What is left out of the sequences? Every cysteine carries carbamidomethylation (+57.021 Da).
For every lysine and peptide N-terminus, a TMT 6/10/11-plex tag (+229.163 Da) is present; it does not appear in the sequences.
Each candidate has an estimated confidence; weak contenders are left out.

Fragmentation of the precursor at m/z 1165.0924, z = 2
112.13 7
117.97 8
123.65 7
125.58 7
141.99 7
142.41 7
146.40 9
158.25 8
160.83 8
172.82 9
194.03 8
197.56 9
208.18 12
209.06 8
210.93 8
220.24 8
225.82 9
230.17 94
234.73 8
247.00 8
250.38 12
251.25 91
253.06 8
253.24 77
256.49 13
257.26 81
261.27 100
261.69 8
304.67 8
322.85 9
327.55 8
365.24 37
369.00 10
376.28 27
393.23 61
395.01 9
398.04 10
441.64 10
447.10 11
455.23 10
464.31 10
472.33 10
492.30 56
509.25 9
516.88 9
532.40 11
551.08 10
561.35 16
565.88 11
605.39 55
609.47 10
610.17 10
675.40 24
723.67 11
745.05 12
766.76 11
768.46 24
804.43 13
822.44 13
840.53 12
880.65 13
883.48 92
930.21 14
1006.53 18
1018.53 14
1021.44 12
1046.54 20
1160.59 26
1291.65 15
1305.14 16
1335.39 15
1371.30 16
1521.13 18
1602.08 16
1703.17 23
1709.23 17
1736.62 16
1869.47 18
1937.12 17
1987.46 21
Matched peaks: 230.17 tag ion, 365.24 a1, 376.28 y1, 393.23 b1, 464.31 a2, 492.30 b2, 561.35 y3, 605.39 b3, 675.40 y4, 768.46 b4, 804.43 y5, 883.48 b5, 1006.53 y7, 1046.54 b6, 1160.59 b7
Candidate peptides:
1. YVLYDYNYTTENGQK (99%)
Elemental formula: C101[13C]8H159N21[15N]2O33 | Share of listed intensity explained: 36% | Cleavages seen: 12 of 14 | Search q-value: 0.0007 | Protein match: Cofilin (MGAL_10B014486, A0A8B6CVU1) | Position in protein: 72-86 | Protein's organism: Mytilus galloprovincialis | Neutral mass: 2328.170 Da

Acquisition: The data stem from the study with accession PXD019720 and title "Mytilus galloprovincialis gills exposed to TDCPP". Biological source: Mytilus galloprovincialis. Sample conditions: run type: fraction series; material: gills; mixed conditions: control, solvent control (acetone) and TDCPP 10 µg/L at 7 and 28 days; extract: high pH reversed-phase peptide fraction; fraction: fraction 4. The protease here was trypsin. Analysis was carried out on LTQ Orbitrap Elite.